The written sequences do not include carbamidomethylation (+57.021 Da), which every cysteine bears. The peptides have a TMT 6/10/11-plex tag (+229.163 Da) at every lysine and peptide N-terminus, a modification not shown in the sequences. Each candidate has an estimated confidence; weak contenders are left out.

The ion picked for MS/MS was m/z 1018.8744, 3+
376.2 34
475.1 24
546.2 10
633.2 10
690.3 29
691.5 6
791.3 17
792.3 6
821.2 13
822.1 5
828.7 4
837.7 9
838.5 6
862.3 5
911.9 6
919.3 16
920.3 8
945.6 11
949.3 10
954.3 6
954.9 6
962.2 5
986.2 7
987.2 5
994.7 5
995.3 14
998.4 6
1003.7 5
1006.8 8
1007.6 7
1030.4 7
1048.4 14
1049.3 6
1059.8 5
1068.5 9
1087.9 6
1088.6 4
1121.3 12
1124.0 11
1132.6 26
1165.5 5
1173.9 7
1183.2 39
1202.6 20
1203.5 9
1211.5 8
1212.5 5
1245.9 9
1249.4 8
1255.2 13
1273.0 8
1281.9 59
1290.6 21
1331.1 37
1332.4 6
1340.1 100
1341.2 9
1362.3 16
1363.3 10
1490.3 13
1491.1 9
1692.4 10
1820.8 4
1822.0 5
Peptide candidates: {"NGFSSVQATQLQTTQSVEGATGSAVK": "99%"}
Modified residues: only the fixed ones | Elemental formula: C124[13C]8H218N34[15N]2O46 | Intensity explained: 75% | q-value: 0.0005
Fragment annotation: 1340.1 b25++, 1281.9 b24-H2O++ or b24-NH3++, 1183.2 b21++, 1331.1 b25-H2O++, 376.2 y1+, 690.3 y5+, 1132.6 b20++, 475.1 y2+, 1290.6 b24++, 1202.6 b22-H2O++, 791.3 y6+, 919.3 y8+, 1048.4 y9+, 1255.2 b23++, 821.2 b6+, 1121.3 b9+, 633.2 y4+, 546.2 y3+, 949.3 b7+, 837.7 b14-H2O++ or y15-H2O++, 1068.5 b18++, 1245.9 b23-H2O++, 1249.4 b10+, 1211.5 b22++, 920.3 y8+ iso1, 1030.4 y9-H2O+, 1173.9 b21-H2O++, 954.3 b16++, 1049.3 y9+ iso1, 1087.9 b19-H2O++, 792.3 y6+ iso1, 862.3 y7+, 822.1 b6+ iso1, 994.7 b17-H2O++, 1003.7 b17++, 1822.0 b15+ iso1, 1820.8 b15+

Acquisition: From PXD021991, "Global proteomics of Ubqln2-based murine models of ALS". Species listed for the study: Homo sapiens and Mus musculus. Sample details: material: hippocampus; tmt channels: Ubqln2 knockout and wild type littermates mixed; method: TMT10-plex SPS-MS3, Orbitrap Fusion; fraction: 7. Digestion of the proteins employed trypsin. Fragmentation mode: CID. Fragment masses are of low resolution, good to about 0.5 m/z.